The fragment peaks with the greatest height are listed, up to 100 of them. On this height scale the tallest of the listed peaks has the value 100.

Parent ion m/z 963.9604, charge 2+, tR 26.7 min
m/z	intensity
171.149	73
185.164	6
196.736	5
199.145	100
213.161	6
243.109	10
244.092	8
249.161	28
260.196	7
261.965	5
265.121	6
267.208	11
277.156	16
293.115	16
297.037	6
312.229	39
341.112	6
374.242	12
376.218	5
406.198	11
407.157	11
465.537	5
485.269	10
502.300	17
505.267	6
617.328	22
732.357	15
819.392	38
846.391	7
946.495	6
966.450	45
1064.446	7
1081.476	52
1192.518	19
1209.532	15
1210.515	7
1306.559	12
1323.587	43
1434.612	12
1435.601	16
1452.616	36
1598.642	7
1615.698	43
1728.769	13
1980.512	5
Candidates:
1. VVIYENQDFSDDQNLK - near certain, 99%
Theoretical neutral mass: 1925.9007 Da | Precursor error: +2.9 ppm | Backbone bonds with an ion: 13 of 15 | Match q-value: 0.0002 | Neutral mass: 1925.906 Da | Termini: one end was not made by the enzyme | Residues the ladder does not order: L15-K16
Fragment matches: 260.196 -> y2; 374.242 -> y3; 502.300 -> y4; 617.328 -> y5; 732.357 -> y6; 819.392 -> y7; 966.450 -> y8; 1081.476 -> y9; 1209.532 -> y10; 1323.587 -> y11; 1452.616 -> y12; 1615.698 -> y13; 1728.769 -> y14; 199.145 -> b2; 312.229 -> b3; 485.269 -> y4-NH3; 1064.446 -> y9-NH3; 1192.518 -> y10-NH3; 1306.559 -> y11-NH3; 1434.612 -> y12-H2O; 1435.601 -> y12-NH3; 1598.642 -> y13-NH3; 171.149 -> a2; 185.164 -> int VI-CO; 213.161 -> int VI; 243.109 -> int NQ; 244.092 -> int EN; 249.161 -> int IY-CO; 265.121 -> int YE-CO; 277.156 -> int IY; 293.115 -> int YE; 406.198 -> int IYE; 407.157 -> int YEN; 505.267 -> int VIYE

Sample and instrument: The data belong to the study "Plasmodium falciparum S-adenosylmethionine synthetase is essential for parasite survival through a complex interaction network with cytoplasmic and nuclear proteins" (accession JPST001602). Recorded for this sample: organism: Plasmodium falciparum; strain: NF54; extract: streptavidin pull-down of biotinylated proteins; method: nanoLC-MS/MS Orbitrap Exploris 480 DDA positive mode. Peptides were produced with trypsin as the protease. The peptide ions were fragmented by HCD.